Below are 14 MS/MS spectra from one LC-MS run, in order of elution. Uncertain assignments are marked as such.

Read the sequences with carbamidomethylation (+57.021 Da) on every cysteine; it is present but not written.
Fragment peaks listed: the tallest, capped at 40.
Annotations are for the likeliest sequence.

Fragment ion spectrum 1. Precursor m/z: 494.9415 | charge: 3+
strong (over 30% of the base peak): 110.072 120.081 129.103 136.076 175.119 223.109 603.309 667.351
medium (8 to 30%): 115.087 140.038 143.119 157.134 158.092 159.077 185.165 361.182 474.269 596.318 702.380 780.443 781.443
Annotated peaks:
| m/z | ion |
|---|---|
| 175.119 | y1+ |
| 361.182 | y3+ |
| 474.269 | y4+ |
| 603.309 | y5+ |
| 702.380 | y6+ |
| 596.318 | b6+ |
| 667.351 | b7+ |
| 780.443 | b8+ |
| 158.092 | y1-NH3+ |
| 781.443 | b8+ M+1 |
Assignment: RPEAAAALVELGER at M+1 (0.99)
Chemical formula: C63H108N20O21
Share of listed intensity explained: 45%
Residues whose order the peaks leave open: R1-A6, G12-E13

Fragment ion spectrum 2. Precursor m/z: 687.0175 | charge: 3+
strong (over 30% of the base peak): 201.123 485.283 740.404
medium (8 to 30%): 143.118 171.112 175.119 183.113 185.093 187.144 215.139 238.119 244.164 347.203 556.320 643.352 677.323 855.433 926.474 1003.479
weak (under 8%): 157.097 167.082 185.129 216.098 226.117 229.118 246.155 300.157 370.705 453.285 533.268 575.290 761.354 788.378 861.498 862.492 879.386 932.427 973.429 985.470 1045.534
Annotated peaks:
| m/z | ion |
|---|---|
| 175.119 | y1+ |
| 246.155 | y2+ |
| 485.283 | y5+ |
| 556.320 | y6+ |
| 643.352 | y7+ |
| 740.404 | y8+ |
| 370.705 | y8++ |
| 855.433 | y9+ |
| 926.474 | y10+ |
| 171.112 | b2+ |
| 143.118 | a2+ |
| 157.097 | internal PS-CO |
| 167.082 | internal PS-H2O |
| 183.113 | internal LS-H2O |
| 185.093 | internal PS |
| 185.129 | internal AL |
| 201.123 | internal LS |
| 216.098 | internal SQ |
| 300.157 | internal LAD |
Assignment: AVSESSQLSGALADPSAPAAAR at M+3 (0.90)
Chemical formula: C85H142N26O33
Share of listed intensity explained: 69%
Residues whose order the peaks leave open: A1-V2, S3-L12, P18-A20

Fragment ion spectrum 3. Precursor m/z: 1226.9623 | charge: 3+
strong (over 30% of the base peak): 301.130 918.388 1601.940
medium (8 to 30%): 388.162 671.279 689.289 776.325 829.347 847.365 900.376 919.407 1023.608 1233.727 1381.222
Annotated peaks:
| m/z | ion |
|---|---|
| 1023.608 | y10+ |
| 1233.727 | y12+ |
| 1601.940 | y16+ |
| 301.130 | b2+ |
| 388.162 | b3+ |
| 689.289 | b6+ |
| 776.325 | b7+ |
| 847.365 | b8+ |
| 918.388 | b9+ |
| 671.279 | b6-H2O+ |
| 829.347 | b8-H2O+ |
| 900.376 | b9-H2O+ |
Assignment: YHSETASAAPAAASDAPAQAAHPVTAPIPVIGSQPVAR at M+1 (0.55)

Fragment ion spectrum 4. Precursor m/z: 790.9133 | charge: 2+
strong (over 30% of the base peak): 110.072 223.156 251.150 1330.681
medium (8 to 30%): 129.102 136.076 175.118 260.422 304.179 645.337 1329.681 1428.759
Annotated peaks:
| m/z | ion |
|---|---|
| 175.118 | y1+ |
| 645.337 | y5+ |
| 1329.681 | y13+ |
| 251.150 | b2+ |
| 304.179 | b3-H2O+ |
| 223.156 | a2+ |
| 110.072 | imm. H |
| 1330.681 | y13+ M+1 |
Assignment: HIAATAAAIDLPEMR at M+1 (0.60)

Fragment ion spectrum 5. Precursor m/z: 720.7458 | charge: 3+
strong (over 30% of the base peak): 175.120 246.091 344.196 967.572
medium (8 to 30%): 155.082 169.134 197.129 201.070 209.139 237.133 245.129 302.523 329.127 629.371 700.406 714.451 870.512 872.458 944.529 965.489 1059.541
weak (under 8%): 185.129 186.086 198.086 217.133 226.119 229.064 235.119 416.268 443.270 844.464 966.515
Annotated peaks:
| m/z | ion |
|---|---|
| 175.120 | y1+ |
| 416.268 | y4+ |
| 629.371 | y6+ |
| 700.406 | y7+ |
| 870.512 | y9+ |
| 967.572 | y10+ |
| 197.129 | b2+ |
| 344.196 | b3+ |
| 443.270 | b4+ |
| 169.134 | a2+ |
| 155.082 | internal PG |
| 185.129 | internal LA |
| 186.086 | internal AN |
| 209.139 | internal VH-CO |
| 217.133 | internal PF-CO |
| 237.133 | internal VH |
| 245.129 | internal PF |
Assignment: VPFVVHEANAKPGLANVLGAR at M+1 (0.90)
Chemical formula: C98H159N29O26
Share of listed intensity explained: 69%
Residues whose order the peaks leave open: V1-P2, V5-K11, G13-L14, N16-V17, L18-A20

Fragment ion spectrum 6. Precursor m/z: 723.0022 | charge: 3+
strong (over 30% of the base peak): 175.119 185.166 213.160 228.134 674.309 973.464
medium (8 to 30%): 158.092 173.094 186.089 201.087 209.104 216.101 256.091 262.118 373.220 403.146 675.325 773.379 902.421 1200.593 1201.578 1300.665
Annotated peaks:
| m/z | ion |
|---|---|
| 175.119 | y1+ |
| 373.220 | y3+ |
| 674.309 | y6+ |
| 773.379 | y7+ |
| 902.421 | y8+ |
| 973.464 | y9+ |
| 1200.593 | y11+ |
| 158.092 | y1-NH3+ |
| 201.087 | internal AE |
| 209.104 | internal AH |
| 228.134 | internal VQ |
| 403.146 | internal GEDT |
Assignment: MPWEDAHVQVAEVGEDTPR at M+1 (0.90)
Chemical formula: C93H140N26O32S
Share of listed intensity explained: 57%
Residues whose order the peaks leave open: M1-V8, Q9-V10, G14-D16, T17-P18

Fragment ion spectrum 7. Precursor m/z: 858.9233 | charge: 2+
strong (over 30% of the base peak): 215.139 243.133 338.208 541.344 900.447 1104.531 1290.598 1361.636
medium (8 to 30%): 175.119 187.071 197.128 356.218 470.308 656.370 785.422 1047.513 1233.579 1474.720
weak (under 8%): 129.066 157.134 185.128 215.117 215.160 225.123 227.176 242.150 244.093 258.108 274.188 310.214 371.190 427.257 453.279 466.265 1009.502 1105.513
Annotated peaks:
| m/z | ion |
|---|---|
| 175.119 | y1+ |
| 274.188 | y2+ |
| 470.308 | y4+ |
| 541.344 | y5+ |
| 656.370 | y6+ |
| 785.422 | y7+ |
| 900.447 | y8+ |
| 1047.513 | y9+ |
| 1104.531 | y10+ |
| 1233.579 | y11+ |
| 1290.598 | y12+ |
| 1361.636 | y13+ |
| 1474.720 | y14+ |
| 243.133 | b2+ |
| 356.218 | b3+ |
| 427.257 | b4+ |
| 453.279 | y4-NH3+ |
| 225.123 | b2-H2O+ |
| 338.208 | b3-H2O+ |
| 466.265 | b5-H2O+ |
| 215.139 | a2+ |
| 129.066 | internal AG |
| 157.134 | internal LA-CO |
| 185.128 | internal LA |
| 187.071 | internal GQ(+0.98) |
| 197.128 | internal PV |
| 227.176 | internal LL |
| 242.150 | internal LAG |
| 244.093 | internal GQ(+0.98)G |
| 258.108 | internal AGQ(+0.98) |
Assignment: ELLAGQ(+0.98)GFDEDAPVVR (0.99)
Chemical formula: C75H117N19O27
Error: -2.7 ppm
Share of listed intensity explained: 96%
Residues whose order the peaks leave open: E1-L2, P13-V14

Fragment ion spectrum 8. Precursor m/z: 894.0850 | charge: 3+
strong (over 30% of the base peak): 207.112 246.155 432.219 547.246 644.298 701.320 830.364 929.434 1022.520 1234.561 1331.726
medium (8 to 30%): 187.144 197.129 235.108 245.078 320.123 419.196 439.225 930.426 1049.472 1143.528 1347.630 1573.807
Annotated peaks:
| m/z | ion |
|---|---|
| 246.155 | y2+ |
| 432.219 | y4+ |
| 547.246 | y5+ |
| 644.298 | y6+ |
| 701.320 | y7+ |
| 830.364 | y8+ |
| 929.434 | y9+ |
| 1143.528 | y11+ |
| 1347.630 | y13+ |
| 235.108 | b2+ |
| 1049.472 | b9+ |
| 1234.561 | b11+ |
| 207.112 | a2+ |
| 245.078 | internal DE |
| 320.123 | internal GFD |
| 419.196 | internal VGFD |
Assignment: SFDEIKEEANAVGFDVVEGPN(+0.98)GEAR (0.98)
Chemical formula: C115H174N30O44
Error: +1.2 ppm
Share of listed intensity explained: 77%
Residues whose order the peaks leave open: S1-F2, D3-A9, N10-A11, G13-F14, D15-V16, G22-E23, A24-R25

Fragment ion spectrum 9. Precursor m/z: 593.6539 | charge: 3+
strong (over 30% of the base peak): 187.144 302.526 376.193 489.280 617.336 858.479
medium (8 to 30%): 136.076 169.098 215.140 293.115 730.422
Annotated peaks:
| m/z | ion |
|---|---|
| 376.193 | y3+ |
| 489.280 | y4+ |
| 617.336 | y5+ |
| 730.422 | y6+ |
| 858.479 | y8+ |
| 215.140 | b2+ |
| 187.144 | a2+ |
| 169.098 | internal PA |
| 293.115 | internal YE |
| 136.076 | imm. Y |
Assignment: TLYEPAVFGALQLSNR (0.90)
Chemical formula: C81H127N21O24
Error: +2.0 ppm
Share of listed intensity explained: 93%
Residues whose order the peaks leave open: T1-L2, Y3-F8, G9-A10, S14-R16

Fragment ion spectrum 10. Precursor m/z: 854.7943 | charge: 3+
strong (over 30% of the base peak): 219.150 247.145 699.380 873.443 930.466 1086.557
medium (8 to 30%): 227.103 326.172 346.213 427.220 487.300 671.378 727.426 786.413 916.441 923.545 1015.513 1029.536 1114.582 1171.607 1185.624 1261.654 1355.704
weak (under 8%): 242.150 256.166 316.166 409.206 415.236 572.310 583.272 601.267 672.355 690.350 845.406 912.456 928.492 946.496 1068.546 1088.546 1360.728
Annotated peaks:
| m/z | ion |
|---|---|
| 256.166 | b3+ |
| 1015.513 | b10+ |
| 1086.557 | b11+ |
| 1185.624 | b12+ |
| 1068.546 | b11-H2O+ |
Assignment: AALQPVSGYQAVAGFLRREMALGR at M+1 (0.35)

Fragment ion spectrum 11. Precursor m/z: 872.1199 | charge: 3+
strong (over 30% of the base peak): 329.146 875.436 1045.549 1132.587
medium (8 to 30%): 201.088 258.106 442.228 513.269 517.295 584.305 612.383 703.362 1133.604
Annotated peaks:
| m/z | ion |
|---|---|
| 517.295 | y4+ |
| 703.362 | y6+ |
| 875.436 | y8+ |
| 1045.549 | y10+ |
| 1132.587 | y11+ |
| 201.088 | b2+ |
| 329.146 | b3+ |
| 442.228 | b4+ |
| 513.269 | b5+ |
| 584.305 | b6+ |
| 258.106 | internal EQ |
Assignment: AEQLAALQSAIEGAQSGITAADEQIK at M+1 (0.90)
Chemical formula: C110H185N31O42
Share of listed intensity explained: 89%
Residues whose order the peaks leave open: A1-E2, L7-Q15, G17-I18, T19-A20, A21-D22, E23-K26

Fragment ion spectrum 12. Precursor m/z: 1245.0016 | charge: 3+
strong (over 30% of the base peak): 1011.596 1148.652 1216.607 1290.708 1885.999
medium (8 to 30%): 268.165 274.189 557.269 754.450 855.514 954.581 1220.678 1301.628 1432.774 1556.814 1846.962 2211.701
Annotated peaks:
| m/z | ion |
|---|---|
| 754.450 | y7+ |
| 855.514 | y8+ |
| 954.581 | y9+ |
| 1011.596 | y10+ |
| 1148.652 | y11+ |
| 1290.708 | y13+ |
| 1432.774 | y15+ |
| 1885.999 | y20+ |
| 557.269 | b5+ |
| 268.165 | internal GPL |
Assignment: IEAWGPLGQGKYDLFGIPAVADAAAAHGVTPAQAVLR at M+2 (0.90)
Chemical formula: C171H264N46O48
Share of listed intensity explained: 65%
Residues whose order the peaks leave open: I1-G5, P6-I17, P18-D22, P31-R37

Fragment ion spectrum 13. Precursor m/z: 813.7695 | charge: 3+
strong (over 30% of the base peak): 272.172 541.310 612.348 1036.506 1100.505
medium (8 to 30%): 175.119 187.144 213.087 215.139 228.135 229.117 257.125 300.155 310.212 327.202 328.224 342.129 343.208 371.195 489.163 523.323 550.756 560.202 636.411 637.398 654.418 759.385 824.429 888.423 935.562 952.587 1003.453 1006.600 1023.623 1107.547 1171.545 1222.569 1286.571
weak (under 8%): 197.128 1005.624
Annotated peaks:
| m/z | ion |
|---|---|
| 175.119 | y1+ |
| 272.172 | y2+ |
| 343.208 | y3+ |
| 541.310 | y5+ |
| 612.348 | y6+ |
| 759.385 | y7+ |
| 888.423 | y8+ |
| 1003.453 | y9+ |
| 1100.505 | y10+ |
| 550.756 | y10++ |
| 1171.545 | y11+ |
| 1286.571 | y12+ |
| 215.139 | b2+ |
| 328.224 | b3+ |
| 654.418 | b6+ |
| 824.429 | y8-CH4SO+ |
| 1036.506 | y10-CH4SO+ |
| 1107.547 | y11-CH4SO+ |
| 1222.569 | y12-CH4SO+ |
| 197.128 | b2-H2O+ |
| 310.212 | b3-H2O+ |
| 636.411 | b6-H2O+ |
| 637.398 | b6-NH3+ |
| 187.144 | a2+ |
| 213.087 | internal PD |
| 228.135 | internal LN |
| 229.117 | internal ID |
| 300.155 | internal AID |
| 327.202 | internal LNV |
| 342.129 | internal PDE |
| 371.195 | internal AIDA |
| 489.163 | internal PDEM(+15.99) |
| 560.202 | internal PDEM(+15.99)A |
Assignment: LTILNVLNSAIDAPDEM(+15.99)APTAPR at M+1 (0.85); else LTILNVLN(+0.98)SAIDAPDEM(+15.99)APTAPR (0.05)
Chemical formula: C105H176N28O36S
Share of listed intensity explained: 90%
Residues whose order the peaks leave open: L1-T2, L4-V6, L7-I11, P19-T20

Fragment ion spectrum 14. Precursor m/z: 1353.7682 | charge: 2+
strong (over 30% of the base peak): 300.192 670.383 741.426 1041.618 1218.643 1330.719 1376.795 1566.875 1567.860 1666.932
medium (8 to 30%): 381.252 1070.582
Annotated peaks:
| m/z | ion |
|---|---|
| 670.383 | y6+ |
| 741.426 | y7+ |
| 1070.582 | y10+ |
| 1330.719 | y12+ |
| 1566.875 | y14+ |
| 300.192 | b3+ |
| 381.252 | b4-H2O+ |
Assignment: VLSVIGDKEVVHVLFSEIAPLVADR at M+1 (0.90)
Chemical formula: C124H205N31O36
Share of listed intensity explained: 48%
Residues whose order the peaks leave open: V1-S3, V4-V11, H12-V13, L14-F15, S16-I18, P20-R25

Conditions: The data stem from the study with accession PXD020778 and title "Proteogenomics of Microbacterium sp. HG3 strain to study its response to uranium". Species of origin: Microbacterium sp. The sample: strain: HG3. Digestion protease: trypsin. Analysis was carried out on Q Exactive HF.